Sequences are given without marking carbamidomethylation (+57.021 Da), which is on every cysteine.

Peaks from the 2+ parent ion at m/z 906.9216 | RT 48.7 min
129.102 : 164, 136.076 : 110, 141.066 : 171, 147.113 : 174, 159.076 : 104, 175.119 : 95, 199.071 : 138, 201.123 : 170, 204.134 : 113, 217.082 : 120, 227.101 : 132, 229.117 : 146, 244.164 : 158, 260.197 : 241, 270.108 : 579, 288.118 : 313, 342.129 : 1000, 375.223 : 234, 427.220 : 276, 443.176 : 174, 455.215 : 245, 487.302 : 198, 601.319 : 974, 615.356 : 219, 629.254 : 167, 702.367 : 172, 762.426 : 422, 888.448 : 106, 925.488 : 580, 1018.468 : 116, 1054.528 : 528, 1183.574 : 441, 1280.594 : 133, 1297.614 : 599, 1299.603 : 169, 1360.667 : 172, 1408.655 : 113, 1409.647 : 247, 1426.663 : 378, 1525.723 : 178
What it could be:
1. ASEVENEEYFQSRPK (confidence 99%)
Mods: none | Calculated mass: 1811.8326 Da | Intensity explained: 57% | Bonds covered: 12 of 14 | Neutral mass: 1811.829 Da
Identified fragments:
129.102	y1-H2O
136.076	immonium Y
141.066	b2-H2O
147.113	y1
159.076	b2
199.071	SE-H2O internal
201.123	EV-CO internal
217.082	SE internal
229.117	EV internal
244.164	y2
270.108	b3-H2O
288.118	b3
487.302	y4
615.356	y5
762.426	y6
925.488	y7
1054.528	y8
1183.574	y9
1280.594	y10-NH3
1297.614	y10
1408.655	y11-H2O
1426.663	y11
1525.723	y12

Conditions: The biological source of the sample is Schistosoma mansoni. The proteins had been digested by trypsin.